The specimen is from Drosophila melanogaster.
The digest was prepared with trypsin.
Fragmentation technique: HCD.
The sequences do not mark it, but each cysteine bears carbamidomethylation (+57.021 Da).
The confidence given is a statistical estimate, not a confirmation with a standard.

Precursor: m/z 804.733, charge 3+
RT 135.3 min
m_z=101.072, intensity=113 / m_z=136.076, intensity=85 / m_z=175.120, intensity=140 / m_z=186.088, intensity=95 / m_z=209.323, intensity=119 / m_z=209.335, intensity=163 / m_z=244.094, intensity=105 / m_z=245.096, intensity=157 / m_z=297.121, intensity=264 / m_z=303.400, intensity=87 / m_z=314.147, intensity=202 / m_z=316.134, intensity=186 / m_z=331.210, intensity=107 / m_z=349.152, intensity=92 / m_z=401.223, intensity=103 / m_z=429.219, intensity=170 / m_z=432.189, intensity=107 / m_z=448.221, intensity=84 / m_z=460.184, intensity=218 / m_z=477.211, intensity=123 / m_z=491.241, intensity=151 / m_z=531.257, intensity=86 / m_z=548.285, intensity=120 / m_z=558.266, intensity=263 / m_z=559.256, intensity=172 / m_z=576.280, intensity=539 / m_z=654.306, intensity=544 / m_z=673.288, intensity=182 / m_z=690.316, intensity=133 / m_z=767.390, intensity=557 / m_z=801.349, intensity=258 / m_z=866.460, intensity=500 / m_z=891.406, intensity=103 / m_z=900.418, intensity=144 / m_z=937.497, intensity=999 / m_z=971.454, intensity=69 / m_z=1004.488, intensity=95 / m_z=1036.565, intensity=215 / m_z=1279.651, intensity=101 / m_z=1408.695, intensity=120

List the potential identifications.
QGQYVPM(+15.99)AIEDQVAVIYCGVR - 0.99

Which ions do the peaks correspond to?
  937.50 y8
  767.39 y6
  654.31 y5
  576.28 b5
  866.46 y7
  297.12 b3-NH3
  558.27 b5-H2O
  460.18 b4-NH3
  1036.57 y9
  314.15 b3
  316.13 int(PM(+15.99)A)
  673.29 int(PM(+15.99)AIED)
  559.26 b5-NH3
  429.22 int(PM(+15.99)AI)
  245.10 int(PM(+15.99))
  491.24 y4
  175.12 y1
  477.21 b4
  548.29 a5
  1408.70 y12
  101.07 a1
  331.21 y3
  244.09 int(DQ)
  891.41 b8
  1279.65 y11
  1004.49 b9
  186.09 b2
  349.15 int(GQY)
  136.08 immonium Y
  448.22 int(GQYV)

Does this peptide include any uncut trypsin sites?
The peptide contains none.

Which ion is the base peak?
You are looking at y8 at m/z 937.497, which corresponds to the last 8 residues (AVIYCGVR), charge 1+.

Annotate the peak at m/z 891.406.
The ion b8 accounts for m/z 891.406: the first 8 residues (QGQYVPMA), charge 1+.